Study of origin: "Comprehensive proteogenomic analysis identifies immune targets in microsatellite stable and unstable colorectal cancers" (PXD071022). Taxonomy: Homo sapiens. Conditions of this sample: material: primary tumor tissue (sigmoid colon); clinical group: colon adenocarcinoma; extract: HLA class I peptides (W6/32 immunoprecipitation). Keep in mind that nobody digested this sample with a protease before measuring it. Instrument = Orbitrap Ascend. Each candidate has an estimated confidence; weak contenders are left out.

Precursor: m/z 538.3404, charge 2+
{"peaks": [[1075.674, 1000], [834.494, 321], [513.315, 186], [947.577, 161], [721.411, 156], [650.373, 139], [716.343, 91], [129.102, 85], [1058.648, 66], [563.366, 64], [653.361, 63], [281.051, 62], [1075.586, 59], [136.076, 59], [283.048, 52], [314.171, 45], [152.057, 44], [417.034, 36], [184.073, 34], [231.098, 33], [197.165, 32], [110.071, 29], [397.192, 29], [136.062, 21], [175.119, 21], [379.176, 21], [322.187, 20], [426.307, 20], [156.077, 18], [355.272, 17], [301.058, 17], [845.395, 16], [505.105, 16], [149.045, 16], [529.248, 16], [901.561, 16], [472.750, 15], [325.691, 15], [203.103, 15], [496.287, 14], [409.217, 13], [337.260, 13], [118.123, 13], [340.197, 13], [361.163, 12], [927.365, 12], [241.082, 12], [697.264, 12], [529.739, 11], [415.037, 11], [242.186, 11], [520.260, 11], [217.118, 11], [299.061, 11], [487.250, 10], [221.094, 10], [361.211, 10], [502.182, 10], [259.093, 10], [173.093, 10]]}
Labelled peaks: 175.119 y1 | 513.315 y4 | 650.373 y5 | 325.691 y5^2 | 721.411 y6 | 361.211 y6^2 | 834.494 y7 | 947.577 y8 | 242.186 b2 | 355.272 b3 | 426.307 b4 | 563.366 b5 | 901.561 b8 | 496.287 y4-NH3 | 337.260 b3-H2O | 1075.674 precursor | 322.187 int LAH | 110.071 imm(H)
Sequence: KLLAHPLQR
ID confidence: confident
Formula: C49H86N16O11
Calculated mass: 1074.6662 Da
Intensity explained: 66%
Backbone bonds with an ion: 6 of 8
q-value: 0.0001
Protein's organism: Homo sapiens
Neutral mass: 1074.666 Da
Residues the ladder does not order: P6-Q8